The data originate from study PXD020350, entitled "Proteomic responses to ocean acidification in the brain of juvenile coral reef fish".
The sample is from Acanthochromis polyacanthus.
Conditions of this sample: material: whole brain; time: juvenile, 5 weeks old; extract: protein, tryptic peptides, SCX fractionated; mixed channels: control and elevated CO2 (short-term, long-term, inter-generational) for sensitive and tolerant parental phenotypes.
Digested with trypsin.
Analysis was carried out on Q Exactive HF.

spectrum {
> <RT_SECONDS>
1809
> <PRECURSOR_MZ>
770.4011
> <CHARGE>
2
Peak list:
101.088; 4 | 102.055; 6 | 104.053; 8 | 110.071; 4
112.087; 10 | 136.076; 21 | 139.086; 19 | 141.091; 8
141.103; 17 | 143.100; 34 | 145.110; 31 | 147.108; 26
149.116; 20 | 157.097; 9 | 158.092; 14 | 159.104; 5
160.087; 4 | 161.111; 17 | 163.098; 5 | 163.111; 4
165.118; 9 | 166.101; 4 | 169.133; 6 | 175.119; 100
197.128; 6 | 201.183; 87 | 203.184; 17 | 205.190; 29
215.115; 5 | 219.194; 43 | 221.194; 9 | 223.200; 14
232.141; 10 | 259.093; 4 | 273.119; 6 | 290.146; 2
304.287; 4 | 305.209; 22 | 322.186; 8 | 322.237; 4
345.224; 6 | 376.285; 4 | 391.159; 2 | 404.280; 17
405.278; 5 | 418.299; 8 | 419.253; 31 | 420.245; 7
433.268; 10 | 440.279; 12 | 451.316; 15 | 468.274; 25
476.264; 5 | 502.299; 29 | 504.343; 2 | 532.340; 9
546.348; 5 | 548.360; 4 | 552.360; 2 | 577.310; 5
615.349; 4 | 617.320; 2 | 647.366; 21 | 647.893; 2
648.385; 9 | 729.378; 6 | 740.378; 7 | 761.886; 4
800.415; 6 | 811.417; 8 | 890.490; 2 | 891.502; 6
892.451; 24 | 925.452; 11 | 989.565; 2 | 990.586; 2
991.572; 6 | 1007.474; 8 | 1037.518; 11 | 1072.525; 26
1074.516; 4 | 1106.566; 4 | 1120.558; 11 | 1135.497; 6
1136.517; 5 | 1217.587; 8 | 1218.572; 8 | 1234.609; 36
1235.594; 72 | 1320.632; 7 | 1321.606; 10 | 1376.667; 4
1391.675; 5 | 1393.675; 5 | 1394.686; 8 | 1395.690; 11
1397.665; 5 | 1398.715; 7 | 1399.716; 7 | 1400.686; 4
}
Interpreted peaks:
imm M 104.053
imm R-NH3 112.087
imm Y 136.076
y1-NH3 158.092
y1 175.119
y2-NH3 215.115
y2 232.141
y3 345.224
a1 440.279
b1 468.274
y4 476.264
y5 577.310
b2 615.349
b3 729.378
y6 740.378
p-NH3 2+ 761.886
b4 800.415
y7 811.417
y8 925.452
y9 1072.525
Sequences that fit:
#1 (itraq8)-YFNAYTMIGR: near certain, 99%
PTMs: an iTRAQ 8-plex tag on the N-terminus | Calculated mass: 1538.7858 Da | Error: +1.2 ppm | Matched intensity: 23% | Bond coverage: 9 of 9 | Source protein: ATP synthase membrane subunit k (A0A3Q1FAH6) | Protein positions: 17-26 | Species: Acanthochromis polyacanthus | Observed mass: 1538.788 Da | Order not shown by the fragments: none